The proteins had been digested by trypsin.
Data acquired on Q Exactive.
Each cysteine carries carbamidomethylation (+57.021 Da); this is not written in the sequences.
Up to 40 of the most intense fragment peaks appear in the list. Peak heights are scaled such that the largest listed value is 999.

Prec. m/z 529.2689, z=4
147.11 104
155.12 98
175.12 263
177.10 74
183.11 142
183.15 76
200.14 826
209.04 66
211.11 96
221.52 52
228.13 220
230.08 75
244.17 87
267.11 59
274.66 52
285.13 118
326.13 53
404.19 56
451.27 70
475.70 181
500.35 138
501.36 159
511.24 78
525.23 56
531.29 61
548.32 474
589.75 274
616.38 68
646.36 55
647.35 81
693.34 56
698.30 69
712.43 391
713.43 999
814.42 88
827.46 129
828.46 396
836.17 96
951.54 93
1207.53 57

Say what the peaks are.
175.12	y1
274.66	y4²⁺
285.13	b2
451.27	y3
475.70	b7²⁺
525.23	b8²⁺
531.29	y4-NH3
548.32	y4
589.75	b9²⁺
698.30	b5

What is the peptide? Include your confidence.
#1 HFEHFHDVEFIKPLYR (0.99)

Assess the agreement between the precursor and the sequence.
With a calculated m/z of 529.2706, the error comes to -3.3 ppm.

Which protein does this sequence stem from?
Glycoside hydrolase 15-related protein (NITMOv2_4215, A0A0K2GIA9), residues 414 to 429.

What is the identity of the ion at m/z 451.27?
Peak m/z 451.27 -> y3: the last 3 residues (LYR), charge 1+.